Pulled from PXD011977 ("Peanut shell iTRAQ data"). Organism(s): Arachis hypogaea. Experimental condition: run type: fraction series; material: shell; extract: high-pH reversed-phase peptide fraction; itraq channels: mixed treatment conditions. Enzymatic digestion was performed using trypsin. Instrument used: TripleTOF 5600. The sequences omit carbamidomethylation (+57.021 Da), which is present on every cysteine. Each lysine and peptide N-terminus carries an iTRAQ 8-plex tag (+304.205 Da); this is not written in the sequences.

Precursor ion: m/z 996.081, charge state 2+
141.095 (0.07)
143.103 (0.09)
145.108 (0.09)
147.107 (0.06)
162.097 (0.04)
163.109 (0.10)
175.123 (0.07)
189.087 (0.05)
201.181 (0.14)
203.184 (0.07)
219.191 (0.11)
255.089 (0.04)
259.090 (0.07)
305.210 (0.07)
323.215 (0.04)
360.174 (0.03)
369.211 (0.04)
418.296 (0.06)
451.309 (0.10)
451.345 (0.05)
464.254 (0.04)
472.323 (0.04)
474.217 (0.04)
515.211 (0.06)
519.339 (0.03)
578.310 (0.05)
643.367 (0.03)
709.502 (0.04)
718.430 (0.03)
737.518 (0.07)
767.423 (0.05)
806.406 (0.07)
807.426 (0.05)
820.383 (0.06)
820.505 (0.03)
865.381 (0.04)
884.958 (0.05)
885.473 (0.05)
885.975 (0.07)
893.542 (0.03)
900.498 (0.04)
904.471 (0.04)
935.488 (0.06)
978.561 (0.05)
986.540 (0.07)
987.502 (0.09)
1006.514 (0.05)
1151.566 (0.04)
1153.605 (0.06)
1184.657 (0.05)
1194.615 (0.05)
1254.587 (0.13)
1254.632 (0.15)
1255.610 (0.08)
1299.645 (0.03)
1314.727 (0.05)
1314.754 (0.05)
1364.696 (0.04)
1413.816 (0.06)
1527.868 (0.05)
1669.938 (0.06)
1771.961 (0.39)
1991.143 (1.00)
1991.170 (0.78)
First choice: KTFAEEVNAAFR, probability 90%
Chemical formula: C76[13C]14H143N23[15N]2O25; Calculated mass: 1990.1097 Da; Species: Arachis hypogaea; Stretches of unproven order: T2-F3, A4-E5, F11-R12
Assignments:
ion	m/z
y11	1254.632
b1	737.518
y7	806.406
b7	1413.816
b10	1669.938
b8	1527.868
b6	1314.754
y5	578.310
y9	1006.514
y4	464.254
b11-NH3++	900.498